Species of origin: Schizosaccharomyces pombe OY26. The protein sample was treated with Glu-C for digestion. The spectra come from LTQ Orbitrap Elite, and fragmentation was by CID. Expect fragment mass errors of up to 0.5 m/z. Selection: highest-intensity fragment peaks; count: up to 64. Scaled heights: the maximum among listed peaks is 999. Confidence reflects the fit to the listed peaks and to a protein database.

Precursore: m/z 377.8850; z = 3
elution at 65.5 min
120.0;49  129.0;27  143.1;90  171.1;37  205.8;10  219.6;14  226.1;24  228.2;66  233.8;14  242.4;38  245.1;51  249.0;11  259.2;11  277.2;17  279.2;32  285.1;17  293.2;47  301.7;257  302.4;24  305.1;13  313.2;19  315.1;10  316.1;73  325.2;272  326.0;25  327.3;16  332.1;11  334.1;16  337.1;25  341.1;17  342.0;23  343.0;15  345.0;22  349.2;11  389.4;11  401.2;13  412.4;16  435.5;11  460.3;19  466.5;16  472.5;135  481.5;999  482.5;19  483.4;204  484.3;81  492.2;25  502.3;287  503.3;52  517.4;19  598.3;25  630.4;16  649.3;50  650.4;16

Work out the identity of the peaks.
y(2) 245.1; y(4) 502.3; y(5) 649.3; y(5)^2 325.2; y(8)^2 481.5; b(2) 171.1; b(5) 483.4; b(5)^2 242.4; y(8)-H2O^2 472.5; a(2) 143.1; immonium F 120.0; b(5) isotope 484.3; y(4) isotope 503.3; y(5) isotope 650.4

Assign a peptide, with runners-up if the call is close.
GIKLAFEKPE
Probability correct: 99%
Competing matches: n/a

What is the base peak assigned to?
m/z 481.5 is y(8)^2: the last 8 residues (KLAFEKPE), charge 2+.

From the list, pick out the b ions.
b2 and b5.

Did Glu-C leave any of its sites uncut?
1, C-terminal to E7.

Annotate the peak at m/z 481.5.
Assignment for m/z 481.5: y(8)^2, i.e. the last 8 residues (KLAFEKPE), charge 2+.